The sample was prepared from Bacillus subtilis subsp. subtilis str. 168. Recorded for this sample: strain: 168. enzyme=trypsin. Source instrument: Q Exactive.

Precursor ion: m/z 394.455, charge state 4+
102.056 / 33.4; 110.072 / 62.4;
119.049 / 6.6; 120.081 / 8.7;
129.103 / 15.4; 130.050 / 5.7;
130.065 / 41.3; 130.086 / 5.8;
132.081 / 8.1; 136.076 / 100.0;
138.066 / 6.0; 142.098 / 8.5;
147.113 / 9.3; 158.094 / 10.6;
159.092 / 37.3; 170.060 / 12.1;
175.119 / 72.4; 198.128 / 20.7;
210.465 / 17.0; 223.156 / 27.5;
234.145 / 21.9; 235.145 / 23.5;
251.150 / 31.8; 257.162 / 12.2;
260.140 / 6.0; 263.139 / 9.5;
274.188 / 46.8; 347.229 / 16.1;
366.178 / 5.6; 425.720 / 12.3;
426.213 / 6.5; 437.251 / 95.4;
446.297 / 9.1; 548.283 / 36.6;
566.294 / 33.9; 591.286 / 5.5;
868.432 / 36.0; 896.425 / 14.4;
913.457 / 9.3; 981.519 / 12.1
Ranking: {"HLDKDTWIEYVR": "99%"}
Elemental formula: C72H107N19O21
Monoisotopic mass: 1573.7889 Da
Bonds covered: 7 of 11
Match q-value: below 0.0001
From protein: 6-phosphogluconate dehydrogenase, NAD(+)-dependent, decarboxylating (gntZ, P12013)
Taxon: Bacillus subtilis
Measured neutral mass: 1573.791 Da
Order not shown by the fragments: H1-L2, K4-W7
Peak labels: {"Imm-E": 102.056, "Imm-H": 110.072, "Imm-Y": 136.076, "y1-NH3": 158.094, "Imm-W": 159.092, "y1": 175.119, "a2": 223.156, "internal-YV-CO": 235.145, "b2": 251.150, "y2-NH3": 257.162, "internal-YV": 263.139, "y2": 274.188, "b3": 366.178, "y3": 437.251, "y4-H2O": 548.283, "y4": 566.294, "b5-H2O": 591.286, "a7": 868.432, "b7": 896.425}